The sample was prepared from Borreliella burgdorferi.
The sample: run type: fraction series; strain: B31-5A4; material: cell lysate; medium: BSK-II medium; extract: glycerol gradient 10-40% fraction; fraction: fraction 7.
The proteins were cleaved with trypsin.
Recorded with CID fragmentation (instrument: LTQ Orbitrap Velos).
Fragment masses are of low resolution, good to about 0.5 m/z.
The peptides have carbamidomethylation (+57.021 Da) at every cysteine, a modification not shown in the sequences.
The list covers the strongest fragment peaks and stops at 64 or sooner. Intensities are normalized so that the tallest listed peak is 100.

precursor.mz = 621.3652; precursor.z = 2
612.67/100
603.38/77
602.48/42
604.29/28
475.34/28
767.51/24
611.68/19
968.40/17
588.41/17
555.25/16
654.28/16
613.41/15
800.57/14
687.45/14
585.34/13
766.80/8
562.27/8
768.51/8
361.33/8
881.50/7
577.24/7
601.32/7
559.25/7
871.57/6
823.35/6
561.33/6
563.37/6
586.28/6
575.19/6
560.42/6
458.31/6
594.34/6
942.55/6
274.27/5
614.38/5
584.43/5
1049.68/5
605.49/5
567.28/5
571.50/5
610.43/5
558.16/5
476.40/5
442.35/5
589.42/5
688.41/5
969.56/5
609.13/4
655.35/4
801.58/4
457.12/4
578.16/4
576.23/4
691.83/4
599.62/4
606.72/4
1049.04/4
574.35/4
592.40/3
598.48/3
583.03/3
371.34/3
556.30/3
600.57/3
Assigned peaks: y2 274.27 | y3 361.33 | y4 475.34 | y5 588.41 | y6 687.45 | y7 800.57 | y8 871.57 | y9 942.55 | b4 371.34 | b5 442.35 | b6 555.25 | b7 654.28 | b8 767.51 | b9 881.50 | y4-17 458.31 | b11-18 1049.68 | precursor-18^2 612.67 | y4 isotope 476.40 | b6 isotope 556.30 | y5 isotope 589.42 | b7 isotope 655.35 | y6 isotope 688.41 | b8 isotope 768.51 | y7 isotope 801.58
Proposed peptide: DALAALVLNSVR, 0.99
Modified residues: none; Molecular formula: C54H96N16O17; Mass error: +1.5 ppm; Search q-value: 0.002; Source protein: Chaperonin GroEL (groEL, P0C923); Protein positions: 256-267; Protein's organism: Borreliella burgdorferi; Peptide ends: one end was not made by the enzyme